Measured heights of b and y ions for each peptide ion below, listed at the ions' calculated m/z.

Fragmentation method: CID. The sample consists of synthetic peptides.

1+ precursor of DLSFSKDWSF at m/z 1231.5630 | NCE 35
[439.198, 43] [y3] [463.219, 152] [b4]
[550.251, 728] [b5] [554.225, 58] [y4]
[678.346, 1072] [b6] [682.320, 1487] [y5]
[769.352, 2502] [y6] [793.373, 5332] [b7]
[916.420, 1831] [y7] [979.452, 10000] [b8]
[1003.452, 2769] [y8] [1066.484, 5645] [b9]
[1116.536, 4084] [y9]

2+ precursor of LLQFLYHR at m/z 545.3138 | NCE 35
[175.119, 1704] [y1] [227.175, 1747] [b2]
[294.666, 302] [y4²⁺] [312.178, 2209] [y2]
[355.234, 2030] [b3] [368.200, 63] [y5²⁺]
[432.230, 5488] [y6²⁺] [458.258, 241] [b7²⁺]
[475.241, 6470] [y3] [488.772, 4165] [y7²⁺]
[502.302, 1841] [b4] [588.325, 4102] [y4]
[615.386, 1248] [b5] [735.394, 10000] [y5]
[778.450, 591] [b6] [863.452, 7573] [y6]
[915.509, 3142] [b7] [976.536, 282] [y7]

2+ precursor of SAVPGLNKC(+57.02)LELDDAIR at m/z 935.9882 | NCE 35
[288.203, 176] [y2] [355.198, 234] [b4]
[359.240, 4016] [y3] [384.224, 54] [b8²⁺]
[412.219, 132] [b5] [464.239, 149] [b9²⁺]
[474.267, 5039] [y4] [525.303, 771] [b6]
[552.771, 148] [y9²⁺] [585.303, 115] [b11²⁺]
[589.294, 1279] [y5] [639.346, 320] [b7]
[673.840, 855] [y11²⁺] [699.358, 66] [b13²⁺]
[702.378, 3901] [y6] [756.872, 195] [b14²⁺]
[758.893, 1442] [y13²⁺] [767.441, 309] [b8]
[792.390, 356] [b15²⁺] [831.421, 3354] [y7]
[856.954, 10000] [y15²⁺] [892.472, 1053] [y16²⁺]
[927.472, 9341] [b9] [944.505, 1935] [y8]
[1040.556, 896] [b10] [1104.535, 8491] [y9]
[1169.598, 1447] [b11] [1232.630, 3591] [y10]
[1282.682, 603] [b12] [1346.673, 4729] [y11]
[1397.709, 3464] [b13] [1459.757, 325] [y12]
[1512.736, 2338] [b14] [1516.779, 1202] [y13]
[1583.773, 237] [b15] [1613.832, 6035] [y14]
[1696.857, 765] [b16] [1783.937, 18] [y16]

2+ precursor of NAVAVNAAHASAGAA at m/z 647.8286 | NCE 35
[186.087, 10] [b2] [218.114, 98] [y3]
[285.156, 206] [b3] [289.151, 115] [y4]
[328.162, 35] [y8²⁺] [356.193, 143] [b4]
[376.183, 64] [y5] [447.220, 60] [y6]
[455.261, 158] [b5] [460.241, 64] [b10²⁺]
[470.236, 61] [y11²⁺] [503.757, 168] [b11²⁺]
[505.754, 111] [y12²⁺] [539.275, 177] [b12²⁺]
[555.289, 352] [y13²⁺] [567.786, 10000] [b13²⁺]
[569.304, 220] [b6] [584.279, 544] [y7]
[590.807, 267] [y14²⁺] [603.305, 8989] [b14²⁺]
[640.341, 364] [b7] [655.316, 70] [y8]
[711.378, 125] [b8] [726.353, 123] [y9]
[840.396, 187] [y10] [848.437, 82] [b9]
[919.474, 103] [b10] [939.464, 214] [y11]
[1006.506, 597] [b11] [1010.501, 314] [y12]
[1077.544, 602] [b12] [1109.570, 107] [y13]
[1134.565, 605] [b13] [1180.607, 58] [y14]
[1205.602, 5] [b14]

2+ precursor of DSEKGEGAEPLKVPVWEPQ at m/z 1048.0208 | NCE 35
[332.109, 73] [b3] [373.172, 234] [y3]
[452.188, 89] [b9²⁺] [460.204, 133] [b4]
[517.225, 168] [b5] [548.313, 78] [y9²⁺]
[557.257, 76] [b11²⁺] [559.251, 489] [y4]
[596.840, 160] [y10²⁺] [646.268, 903] [b6]
[658.320, 185] [y5] [661.361, 106] [y11²⁺]
[696.880, 324] [y12²⁺] [703.289, 318] [b7]
[719.365, 210] [b14²⁺] [725.390, 179] [y13²⁺]
[755.372, 4519] [y6] [768.899, 510] [b15²⁺]
[774.326, 683] [b8] [818.422, 239] [y15²⁺]
[854.441, 1534] [y7] [861.938, 1041] [b16²⁺]
[882.470, 1296] [y16²⁺] [903.369, 3892] [b9]
[926.460, 10000] [b17²⁺] [946.991, 566] [y17²⁺]
[974.986, 3035] [b18²⁺] [982.536, 1515] [y8]
[990.507, 4968] [y18²⁺] [1000.422, 319] [b10]
[1095.620, 453] [y9] [1113.506, 1076] [b11]
[1192.672, 5249] [y10] [1241.601, 2144] [b12]
[1321.715, 550] [y11] [1340.669, 6606] [b13]
[1392.752, 620] [y12] [1437.722, 333] [b14]
[1449.774, 1417] [y13] [1536.790, 3943] [b15]
[1578.816, 255] [y14] [1635.838, 1158] [y15]
[1722.870, 2328] [b16] [1763.933, 75] [y16]
[1851.912, 7324] [b17] [1892.975, 25] [y17]
[1948.965, 8] [b18]

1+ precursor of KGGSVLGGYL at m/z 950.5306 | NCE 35
[295.165, 100] [y2] [330.177, 104] [b4]
[352.187, 84] [y3] [409.208, 130] [y4]
[429.246, 1172] [b5] [522.292, 630] [y5]
[542.330, 2883] [b6] [599.351, 1532] [b7]
[621.361, 365] [y6] [656.373, 2075] [b8]
[708.393, 141] [y7] [765.414, 268] [y8]
[819.436, 10000] [b9] [822.436, 1355] [y9]

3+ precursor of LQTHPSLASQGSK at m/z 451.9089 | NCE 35
[147.113, 28] [y1] [234.145, 45] [y2]
[242.150, 1038] [b2] [253.632, 72] [y5²⁺]
[289.151, 122] [y6²⁺] [289.158, 122] [b5²⁺]
[291.166, 124] [y3] [332.674, 384] [b6²⁺]
[343.198, 89] [b3] [345.693, 40] [y7²⁺]
[389.209, 278] [y8²⁺] [389.216, 278] [b7²⁺]
[419.225, 160] [y4] [424.735, 244] [b8²⁺]
[437.735, 3770] [y9²⁺] [468.251, 37] [b9²⁺]
[480.257, 1031] [b4] [506.257, 983] [y5]
[506.265, 983] [y10²⁺] [532.280, 62] [b10²⁺]
[556.788, 10000] [y11²⁺] [560.791, 58] [b11²⁺]
[577.294, 934] [y6] [577.309, 934] [b5]
[604.307, 362] [b12²⁺] [620.818, 2145] [y12²⁺]
[664.341, 73] [b6] [690.378, 561] [y7]
[777.410, 222] [y8] [777.425, 222] [b7]
[848.462, 48] [b8] [874.463, 1414] [y9]
[935.495, 6] [b9] [1011.522, 7] [y10]
[1063.553, 1] [b10]